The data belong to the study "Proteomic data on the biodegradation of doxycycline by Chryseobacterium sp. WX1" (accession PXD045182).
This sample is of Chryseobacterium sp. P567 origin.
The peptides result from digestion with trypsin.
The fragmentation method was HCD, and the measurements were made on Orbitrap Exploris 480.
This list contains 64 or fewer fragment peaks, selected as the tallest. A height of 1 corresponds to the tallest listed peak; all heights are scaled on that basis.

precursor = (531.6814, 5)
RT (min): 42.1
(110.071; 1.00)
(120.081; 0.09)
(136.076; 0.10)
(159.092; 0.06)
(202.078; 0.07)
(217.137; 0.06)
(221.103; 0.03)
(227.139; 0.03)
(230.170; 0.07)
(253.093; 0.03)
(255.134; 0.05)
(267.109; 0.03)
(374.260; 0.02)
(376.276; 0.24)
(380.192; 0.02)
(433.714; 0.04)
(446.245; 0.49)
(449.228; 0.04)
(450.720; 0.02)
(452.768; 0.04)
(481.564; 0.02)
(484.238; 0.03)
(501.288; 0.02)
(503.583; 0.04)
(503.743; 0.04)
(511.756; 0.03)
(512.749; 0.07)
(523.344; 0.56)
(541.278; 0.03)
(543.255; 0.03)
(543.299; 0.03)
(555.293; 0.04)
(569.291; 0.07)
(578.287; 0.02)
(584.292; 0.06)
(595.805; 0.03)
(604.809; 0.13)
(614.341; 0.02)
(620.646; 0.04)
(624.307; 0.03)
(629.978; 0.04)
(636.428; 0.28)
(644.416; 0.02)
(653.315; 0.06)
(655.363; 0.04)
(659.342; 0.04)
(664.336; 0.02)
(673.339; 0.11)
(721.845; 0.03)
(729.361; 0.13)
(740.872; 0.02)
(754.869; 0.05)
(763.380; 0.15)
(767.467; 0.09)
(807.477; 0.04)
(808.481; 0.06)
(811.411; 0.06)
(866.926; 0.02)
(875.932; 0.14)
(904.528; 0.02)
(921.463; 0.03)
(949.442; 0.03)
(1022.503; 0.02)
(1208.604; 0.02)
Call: [+229.1629]-TDPADHTGLAHYLEHMLFK[+229.1629] - confident, 99%
Mods: a TMT 6/10/11-plex tag on the N-terminus and a TMT 6/10/11-plex tag on K19
Elemental formula: C115[13C]8H186N28[15N]2O33S
Monoisotopic mass: 2653.3728 Da
Matched intensity: 81%
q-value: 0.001
Precursor neutral mass: 2653.371 Da
Stretches of unproven order: T1-D2
Matched peaks: y1 +K[+229.1629] at 376.276, y2 +F at 523.344, y3 +L at 636.428, y4 +M at 767.467, y5 +H at 904.528, y5 2+ at 452.768, y8 2+ +YLE at 655.363, b2 +[+229.1629]-TD at 446.245, b3 +P at 543.299, b4 +A at 614.341, b5 +D at 729.361, b6 2+ +H at 433.714, b7 2+ +T at 484.238, b8 2+ +G at 512.749, b9 2+ +L at 569.291, b10 +A at 1208.604, b10 2+ at 604.809, b11 2+ +H at 673.339, b11 3+ at 449.228, b12 2+ +Y at 754.869, b12 3+ at 503.583, b13 2+ +L at 811.411, b13 3+ at 541.278, b14 2+ +E at 875.932, b14 3+ at 584.292, b15 3+ +H at 629.978, b8-H2O 2+ at 503.743, b10-H2O 2+ at 595.805, b11-H2O 2+ at 664.336, b14-H2O 2+ at 866.926, DH internal at 253.093, EH internal at 267.109, LEH internal at 380.192, HYLE internal at 543.255, imm H at 110.071, imm F at 120.081, imm Y at 136.076, tag ion at 230.170